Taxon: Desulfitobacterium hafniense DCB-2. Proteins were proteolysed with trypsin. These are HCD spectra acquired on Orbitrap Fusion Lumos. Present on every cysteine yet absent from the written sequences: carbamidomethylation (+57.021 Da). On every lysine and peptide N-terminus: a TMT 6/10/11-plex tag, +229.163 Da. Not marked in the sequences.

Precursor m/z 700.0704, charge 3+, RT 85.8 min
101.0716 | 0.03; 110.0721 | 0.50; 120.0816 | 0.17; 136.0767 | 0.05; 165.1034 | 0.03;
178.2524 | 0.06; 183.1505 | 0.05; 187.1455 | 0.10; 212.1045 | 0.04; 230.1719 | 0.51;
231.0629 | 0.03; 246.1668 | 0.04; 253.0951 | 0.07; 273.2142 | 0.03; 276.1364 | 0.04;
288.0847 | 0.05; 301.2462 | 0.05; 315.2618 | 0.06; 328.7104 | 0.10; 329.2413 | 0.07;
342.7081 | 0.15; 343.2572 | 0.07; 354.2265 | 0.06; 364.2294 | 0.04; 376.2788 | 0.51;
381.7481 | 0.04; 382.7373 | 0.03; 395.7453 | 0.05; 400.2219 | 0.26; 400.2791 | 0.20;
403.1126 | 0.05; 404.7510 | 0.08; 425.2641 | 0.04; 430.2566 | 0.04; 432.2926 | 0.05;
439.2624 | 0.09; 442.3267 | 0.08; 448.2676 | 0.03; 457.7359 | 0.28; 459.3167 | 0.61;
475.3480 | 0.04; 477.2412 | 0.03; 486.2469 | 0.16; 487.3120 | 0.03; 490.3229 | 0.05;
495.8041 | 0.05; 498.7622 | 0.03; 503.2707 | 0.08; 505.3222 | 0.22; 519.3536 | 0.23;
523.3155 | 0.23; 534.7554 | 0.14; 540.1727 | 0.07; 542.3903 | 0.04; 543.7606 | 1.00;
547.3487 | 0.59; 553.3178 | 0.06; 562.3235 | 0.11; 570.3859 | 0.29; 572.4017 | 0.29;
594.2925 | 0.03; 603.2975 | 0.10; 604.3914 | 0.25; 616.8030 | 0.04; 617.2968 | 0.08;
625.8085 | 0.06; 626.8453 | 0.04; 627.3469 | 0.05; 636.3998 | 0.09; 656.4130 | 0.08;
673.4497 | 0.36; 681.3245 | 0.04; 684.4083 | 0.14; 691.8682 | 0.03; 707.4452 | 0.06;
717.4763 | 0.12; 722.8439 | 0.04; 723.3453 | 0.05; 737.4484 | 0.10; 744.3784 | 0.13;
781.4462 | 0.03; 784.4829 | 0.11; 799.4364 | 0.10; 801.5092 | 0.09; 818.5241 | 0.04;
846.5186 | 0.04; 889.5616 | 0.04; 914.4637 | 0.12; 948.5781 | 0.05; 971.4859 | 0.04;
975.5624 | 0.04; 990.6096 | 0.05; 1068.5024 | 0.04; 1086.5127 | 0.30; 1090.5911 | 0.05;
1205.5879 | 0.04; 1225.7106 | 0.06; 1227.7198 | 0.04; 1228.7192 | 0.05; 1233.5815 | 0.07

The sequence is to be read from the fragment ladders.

At charge 3+, a precursor m/z of 700.0704 gives a neutral mass of 2097.189 Da.

Start at 19.018 (water plus a proton) and follow the y series from the C-terminus:
y1 376.2788: +357.2610 = K(+229.16)
y2 505.3222: +129.0434 = E
y3 604.3914: +99.0692 = V
y4 717.4763: +113.0849 = L/I
y5 846.5186: +129.0423 = E
y6 975.5624: +129.0438 = E
y7 1090.5911: +115.0287 = D
Beyond the last y ion, up to the whole peptide (MH+): 1007.61 = unidentified residues

Stepping through the b ions from the N-terminus, beginning from a proton (1.007):
b1 329.2413: +328.2340 = V with the terminal +229.16
b2 442.3267: +113.0854 = L/I
b3 570.3859: +128.0592 = Q
b4 707.4452: +137.0593 = H

Across the two ladders, b 707.4452 to the complement of y 1090.5911: 301.17 = unidentified residues

These singly charged ions give only part of the sequence: VLQH<301.17>DEELVEK. L is written for L/I.

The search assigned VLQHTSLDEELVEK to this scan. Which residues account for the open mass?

301.17 Da is TSL, whose residues add up to 301.164.
Its calculated mass is 2097.172 Da, and the precursor gives 2097.189.

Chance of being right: 0.99
Explained peaks: 376.2788: y1, 505.3222: y2, 604.3914: y3, 717.4763: y4, 846.5186: y5, 975.5624: y6, 1090.5911: y7, 329.2413: b1, 442.3267: b2, 570.3859: b3, 707.4452: b4, 354.2265: b4++, 404.7510: b5++, 448.2676: b6++, 562.3235: b8++, 626.8453: b9++, 487.3120: y2-H2O, 395.7453: b5-H2O++, 439.2624: b6-H2O++, 990.6096: b7-H2O, 495.8041: b7-H2O++, 553.3178: b8-H2O++, 301.2462: a1, 542.3903: a3, 101.0716: Imm-Q, 110.0721: Imm-H, 230.1719: cleaved tag, 627.3469: b9++ M+1